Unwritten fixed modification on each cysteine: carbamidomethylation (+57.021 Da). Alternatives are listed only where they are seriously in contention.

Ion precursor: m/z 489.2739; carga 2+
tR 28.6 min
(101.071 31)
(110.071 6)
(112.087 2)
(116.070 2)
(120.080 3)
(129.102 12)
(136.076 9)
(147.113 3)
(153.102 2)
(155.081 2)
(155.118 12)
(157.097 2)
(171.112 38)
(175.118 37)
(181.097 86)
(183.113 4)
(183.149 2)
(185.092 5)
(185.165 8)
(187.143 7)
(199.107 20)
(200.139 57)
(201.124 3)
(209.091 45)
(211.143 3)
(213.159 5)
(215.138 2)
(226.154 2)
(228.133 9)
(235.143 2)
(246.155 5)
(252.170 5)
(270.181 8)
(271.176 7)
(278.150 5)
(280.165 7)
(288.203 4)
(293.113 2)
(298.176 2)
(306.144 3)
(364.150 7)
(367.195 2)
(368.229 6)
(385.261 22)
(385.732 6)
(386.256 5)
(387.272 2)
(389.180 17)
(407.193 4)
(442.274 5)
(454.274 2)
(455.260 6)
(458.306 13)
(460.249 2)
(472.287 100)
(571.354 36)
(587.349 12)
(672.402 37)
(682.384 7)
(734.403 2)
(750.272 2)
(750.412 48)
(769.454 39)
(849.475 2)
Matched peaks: y1 = 175.118, y2 = 288.203, y4 = 472.287, y5 = 571.354, y6 = 672.402, y7 = 769.454, b2 = 209.091, b3 = 306.144, b4 = 407.193, y2-NH3 = 271.176, y3-NH3 = 368.229, y4-H2O = 454.274, y4-NH3 = 455.260, y4-NH3²⁺ = 228.133, y8-NH3 = 849.475, b4-H2O = 389.180, a2 = 181.097, a3 = 278.150, int. SP-CO = 157.097, int. PT-CO = 171.112, int. TV-H2O = 183.113, int. PI-CO = 183.149, int. SP = 185.092, int. PT = 199.107, int. TV = 201.124, int. PI = 211.143, int. PTV-H2O = 280.165, int. PTV = 298.176, imm Q = 101.071, imm R-NH3 = 112.087
Sequence: (pyro)-QPPTVSPIR, near certain, 99%
Share of listed intensity explained: 66%; Protein's organism: Homo sapiens; Order not fixed by the main ion series: Q1-P2, S6-P7

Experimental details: Sample organism: Homo sapiens. Recorded for this sample: run type: fraction series; strain: HCCLM3; material: cells; health: hepatocellular carcinoma; method: Q Exactive, data-dependent LC-MS/MS. MS/MS fragmentation: HCD.